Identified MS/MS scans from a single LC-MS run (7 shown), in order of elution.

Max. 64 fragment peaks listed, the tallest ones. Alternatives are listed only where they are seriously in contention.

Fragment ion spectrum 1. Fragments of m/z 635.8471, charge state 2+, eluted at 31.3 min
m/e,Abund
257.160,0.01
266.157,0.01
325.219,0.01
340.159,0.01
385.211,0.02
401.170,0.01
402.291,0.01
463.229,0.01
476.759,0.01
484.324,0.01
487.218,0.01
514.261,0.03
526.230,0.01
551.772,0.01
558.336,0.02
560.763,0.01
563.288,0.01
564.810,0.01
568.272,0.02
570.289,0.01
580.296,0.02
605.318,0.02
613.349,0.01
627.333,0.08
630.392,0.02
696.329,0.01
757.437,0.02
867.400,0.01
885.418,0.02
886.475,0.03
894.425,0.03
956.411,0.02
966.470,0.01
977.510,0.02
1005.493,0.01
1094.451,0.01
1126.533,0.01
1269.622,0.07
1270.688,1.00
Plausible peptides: {"RVEEAQNGLVR": "very likely"}
Elemental formula: C52H91N19O18
Mass error: +0.6 ppm
Matched intensity: 73%
Peak annotations: y2-NH3 at 257.160; b4 at 514.261; y5 at 558.336; b5-NH3 at 568.272; precursor-NH3++ at 627.333; b6-NH3 at 696.329; y7 at 757.437; b8-NH3 at 867.400; y8 at 886.475; precursor at 1270.688

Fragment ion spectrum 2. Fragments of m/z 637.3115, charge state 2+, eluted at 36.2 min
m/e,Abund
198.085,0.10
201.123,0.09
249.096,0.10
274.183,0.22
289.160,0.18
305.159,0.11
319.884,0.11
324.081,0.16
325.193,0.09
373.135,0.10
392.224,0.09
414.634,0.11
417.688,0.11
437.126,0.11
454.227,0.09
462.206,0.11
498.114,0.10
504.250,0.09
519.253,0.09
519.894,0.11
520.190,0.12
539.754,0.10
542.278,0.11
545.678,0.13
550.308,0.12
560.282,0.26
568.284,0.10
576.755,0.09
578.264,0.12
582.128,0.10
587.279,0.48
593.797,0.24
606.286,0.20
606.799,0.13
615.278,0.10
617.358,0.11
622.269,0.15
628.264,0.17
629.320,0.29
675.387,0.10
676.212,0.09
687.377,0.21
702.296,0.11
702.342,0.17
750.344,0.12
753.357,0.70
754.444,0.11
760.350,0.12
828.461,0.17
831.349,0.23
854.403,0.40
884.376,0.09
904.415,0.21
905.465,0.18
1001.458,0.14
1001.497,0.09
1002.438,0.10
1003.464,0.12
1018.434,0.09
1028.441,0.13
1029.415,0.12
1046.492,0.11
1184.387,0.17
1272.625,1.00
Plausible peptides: {"SGKFTFSNETR": "near certain"}
Elemental formula: C55H84N16O19
Mass error: -1.1 ppm
Matched intensity: 16%
Peak annotations: b5-NH3 at 504.250; y4 at 519.253; y10++ at 593.797; y5 at 606.286; y6 at 753.357; y7 at 854.403

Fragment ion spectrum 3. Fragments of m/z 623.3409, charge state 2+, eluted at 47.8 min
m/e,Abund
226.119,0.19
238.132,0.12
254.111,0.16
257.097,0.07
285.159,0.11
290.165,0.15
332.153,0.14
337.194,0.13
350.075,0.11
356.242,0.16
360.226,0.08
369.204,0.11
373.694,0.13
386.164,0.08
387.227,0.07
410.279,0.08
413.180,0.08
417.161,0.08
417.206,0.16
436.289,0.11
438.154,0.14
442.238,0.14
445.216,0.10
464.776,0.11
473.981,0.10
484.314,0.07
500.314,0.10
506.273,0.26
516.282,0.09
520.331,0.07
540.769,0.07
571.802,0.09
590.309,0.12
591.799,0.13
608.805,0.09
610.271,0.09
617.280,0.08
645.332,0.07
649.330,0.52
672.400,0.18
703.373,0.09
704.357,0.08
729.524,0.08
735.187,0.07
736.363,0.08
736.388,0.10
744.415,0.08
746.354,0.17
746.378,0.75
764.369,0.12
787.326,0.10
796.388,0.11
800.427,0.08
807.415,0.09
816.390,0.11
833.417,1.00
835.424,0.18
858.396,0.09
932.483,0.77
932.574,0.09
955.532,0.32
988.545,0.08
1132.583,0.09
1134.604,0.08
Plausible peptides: {"ISIVSPQSGTTR": "very likely"}
Elemental formula: C52H92N16O19
Mass error: -4.2 ppm
Matched intensity: 38%
Peak annotations: y7++ at 373.694; internal SIVS at 387.227; y8++ at 417.206; b5 at 500.314; y6 at 649.330; y7 at 746.378; y8-NH3 at 816.390; y8 at 833.417; y9 at 932.483; y11 at 1132.583

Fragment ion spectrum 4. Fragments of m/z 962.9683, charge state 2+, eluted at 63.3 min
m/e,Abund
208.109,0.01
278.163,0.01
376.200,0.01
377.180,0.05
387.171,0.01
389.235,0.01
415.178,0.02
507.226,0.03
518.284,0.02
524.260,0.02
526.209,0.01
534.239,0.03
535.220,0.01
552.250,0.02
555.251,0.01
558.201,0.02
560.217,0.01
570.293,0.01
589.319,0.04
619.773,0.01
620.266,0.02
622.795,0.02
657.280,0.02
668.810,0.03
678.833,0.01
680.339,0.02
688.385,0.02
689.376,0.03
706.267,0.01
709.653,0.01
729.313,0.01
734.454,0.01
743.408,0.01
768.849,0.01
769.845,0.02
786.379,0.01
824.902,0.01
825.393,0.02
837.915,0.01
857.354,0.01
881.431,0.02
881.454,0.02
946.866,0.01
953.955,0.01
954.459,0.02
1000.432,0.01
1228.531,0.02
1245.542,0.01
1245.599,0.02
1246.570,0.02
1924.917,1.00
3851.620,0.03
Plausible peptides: {"YGPSFKPSEEDVAELEK": "near certain"}
Elemental formula: C86H129N19O31
Mass error: +6.2 ppm
Matched intensity: 71%
Peak annotations: b4-H2O at 387.171; y3 at 389.235; y4 at 518.284; b5-H2O at 534.239; b5 at 552.250; y5 at 589.319; b12++ at 668.810; y12-NH3++ at 678.833; b6 at 680.339; y6 at 688.385; b14++ at 768.849; y7-NH3 at 786.379; b15++ at 825.393; y16++ at 881.431; precursor-H2O++ at 953.955; precursor-NH3++ at 954.459; y11 at 1245.599; precursor at 1924.917

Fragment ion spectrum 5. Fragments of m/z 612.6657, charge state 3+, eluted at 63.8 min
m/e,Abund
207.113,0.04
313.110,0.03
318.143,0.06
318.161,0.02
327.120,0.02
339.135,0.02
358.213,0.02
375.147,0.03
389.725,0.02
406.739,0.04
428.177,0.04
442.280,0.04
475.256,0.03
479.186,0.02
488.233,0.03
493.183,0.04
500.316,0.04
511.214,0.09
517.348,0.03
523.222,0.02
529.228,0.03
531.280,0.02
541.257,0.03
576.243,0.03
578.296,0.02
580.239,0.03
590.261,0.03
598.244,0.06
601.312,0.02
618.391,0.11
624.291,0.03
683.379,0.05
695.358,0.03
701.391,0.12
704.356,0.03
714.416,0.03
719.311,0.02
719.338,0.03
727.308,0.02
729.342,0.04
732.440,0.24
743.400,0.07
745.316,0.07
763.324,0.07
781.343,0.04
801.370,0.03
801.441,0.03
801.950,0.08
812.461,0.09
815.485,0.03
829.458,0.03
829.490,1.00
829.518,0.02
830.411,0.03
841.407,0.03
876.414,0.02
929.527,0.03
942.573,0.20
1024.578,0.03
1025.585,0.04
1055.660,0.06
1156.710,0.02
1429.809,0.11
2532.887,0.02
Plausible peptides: {"FSTADGTTLLPNTTLRK": "near certain"}
Elemental formula: C80H134N22O27
Mass error: -2.0 ppm
Matched intensity: 57%
Peak annotations: a2 at 207.113; b3-H2O at 318.143; y6-NH3++ at 358.213; y7-NH3++ at 406.739; y4-NH3 at 500.316; y4 at 517.348; y5 at 618.391; y6 at 732.440; b8-H2O at 763.324; b8 at 781.343; y15++ at 801.441; y7-NH3 at 812.461; y7 at 829.490; b9-H2O at 876.414; y8 at 942.573; y9 at 1055.660; y10 at 1156.710; y13 at 1429.809

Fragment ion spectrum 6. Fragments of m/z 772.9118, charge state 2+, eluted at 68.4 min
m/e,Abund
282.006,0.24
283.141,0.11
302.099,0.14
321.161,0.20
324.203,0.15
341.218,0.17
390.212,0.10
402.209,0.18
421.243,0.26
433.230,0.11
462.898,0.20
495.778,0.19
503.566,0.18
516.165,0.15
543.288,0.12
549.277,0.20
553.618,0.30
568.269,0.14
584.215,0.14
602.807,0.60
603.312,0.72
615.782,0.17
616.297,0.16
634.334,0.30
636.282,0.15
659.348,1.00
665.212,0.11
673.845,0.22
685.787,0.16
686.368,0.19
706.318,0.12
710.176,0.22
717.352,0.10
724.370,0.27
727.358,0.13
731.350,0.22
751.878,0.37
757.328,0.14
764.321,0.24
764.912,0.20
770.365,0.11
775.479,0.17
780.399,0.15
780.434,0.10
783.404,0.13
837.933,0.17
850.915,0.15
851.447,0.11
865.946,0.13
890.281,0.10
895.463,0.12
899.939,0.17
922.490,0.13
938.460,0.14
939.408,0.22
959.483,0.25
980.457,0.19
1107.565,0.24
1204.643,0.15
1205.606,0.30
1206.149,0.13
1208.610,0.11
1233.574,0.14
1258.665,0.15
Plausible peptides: {"QVLPGQAAQVYGWK": "near certain"}
Elemental formula: C72H109N19O19
Mass error: -3.7 ppm
Matched intensity: 28%
Peak annotations: internal PGQ at 283.141; b3 at 341.218; y3 at 390.212; b4-NH3 at 421.243; y11++ at 602.807; y11++ isotope at 603.312; y12++ at 659.348; y6 at 780.399; y7 at 851.447; y8 at 922.490; y10 at 1107.565

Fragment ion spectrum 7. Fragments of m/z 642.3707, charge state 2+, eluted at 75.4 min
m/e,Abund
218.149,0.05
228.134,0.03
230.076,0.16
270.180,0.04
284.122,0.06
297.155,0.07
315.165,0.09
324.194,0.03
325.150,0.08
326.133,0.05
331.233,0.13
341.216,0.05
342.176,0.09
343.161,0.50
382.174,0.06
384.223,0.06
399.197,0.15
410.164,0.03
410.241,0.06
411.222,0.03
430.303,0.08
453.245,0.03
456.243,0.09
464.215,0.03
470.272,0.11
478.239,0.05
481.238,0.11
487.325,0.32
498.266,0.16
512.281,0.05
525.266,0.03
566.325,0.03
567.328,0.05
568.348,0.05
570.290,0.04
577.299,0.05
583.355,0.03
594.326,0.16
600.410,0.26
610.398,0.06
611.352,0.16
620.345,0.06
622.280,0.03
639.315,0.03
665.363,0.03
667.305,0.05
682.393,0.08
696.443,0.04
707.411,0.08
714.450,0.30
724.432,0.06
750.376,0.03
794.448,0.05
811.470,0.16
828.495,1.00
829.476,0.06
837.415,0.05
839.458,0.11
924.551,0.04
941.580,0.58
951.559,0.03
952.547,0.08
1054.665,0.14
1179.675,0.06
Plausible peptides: {"NDLINNLGVIAK": "near certain"}
Elemental formula: C56H98N16O18
Mass error: +1.8 ppm
Matched intensity: 66%
Peak annotations: y2 at 218.149; internal IN at 228.134; b2 at 230.076; internal LGV at 270.180; a3 at 315.165; b3-H2O at 325.150; b3-NH3 at 326.133; y3 at 331.233; internal LIN at 341.216; internal INN at 342.176; b3 at 343.161; internal NLGV at 384.223; internal NNLG at 399.197; y4 at 430.303; b4 at 456.243; y5 at 487.325; b5 at 570.290; y6 at 600.410; b6-NH3 at 667.305; y7 at 714.450; y8-NH3 at 811.470; y8 at 828.495; b8-NH3 at 837.415; y9-NH3 at 924.551; y9 at 941.580; y10 at 1054.665

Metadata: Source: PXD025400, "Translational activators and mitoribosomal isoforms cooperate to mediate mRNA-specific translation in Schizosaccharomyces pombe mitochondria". Sample from Schizosaccharomyces pombe 927. Experimental condition: material: mitochondria; extract: anti-cMyc immunoprecipitate. Proteins were proteolysed with trypsin. Instrument: timsTOF Pro.